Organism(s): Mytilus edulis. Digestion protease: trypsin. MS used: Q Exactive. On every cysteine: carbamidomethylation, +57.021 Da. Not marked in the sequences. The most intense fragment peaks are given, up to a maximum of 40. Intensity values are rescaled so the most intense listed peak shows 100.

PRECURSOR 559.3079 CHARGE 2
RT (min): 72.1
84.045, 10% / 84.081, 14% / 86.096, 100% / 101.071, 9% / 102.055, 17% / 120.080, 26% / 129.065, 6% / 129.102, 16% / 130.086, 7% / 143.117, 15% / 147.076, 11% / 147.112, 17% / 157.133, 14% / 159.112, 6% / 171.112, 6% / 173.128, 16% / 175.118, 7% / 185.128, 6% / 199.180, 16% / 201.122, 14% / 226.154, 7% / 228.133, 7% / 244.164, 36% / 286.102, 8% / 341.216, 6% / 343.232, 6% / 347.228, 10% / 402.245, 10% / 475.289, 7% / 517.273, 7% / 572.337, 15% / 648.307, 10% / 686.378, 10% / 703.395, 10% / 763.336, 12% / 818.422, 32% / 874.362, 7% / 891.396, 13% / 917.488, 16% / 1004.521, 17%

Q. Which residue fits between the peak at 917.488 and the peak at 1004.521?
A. Observed 87.033, residue mass 87.032, matched to serine (S).

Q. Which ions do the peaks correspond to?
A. Imm-E-H2O (84.045), Imm-K-NH3 (84.081), Imm-L/I (86.096), Imm-Q (101.071), Imm-E (102.055), y1-H2O (129.102), y1-NH3 (130.086), y1 (147.112), a2 (173.128), b2 (201.122), int VQ (228.133), y3 (347.228), y4 (475.289), y6 (703.395), y7 (818.422), y8 (917.488), y9 (1004.521)

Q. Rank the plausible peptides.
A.
- LSVDEVQSLK (confident)

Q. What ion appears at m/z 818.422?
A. The annotation at m/z 818.422 is y7, which stands for the last 7 residues (DEVQSLK), charge 1+.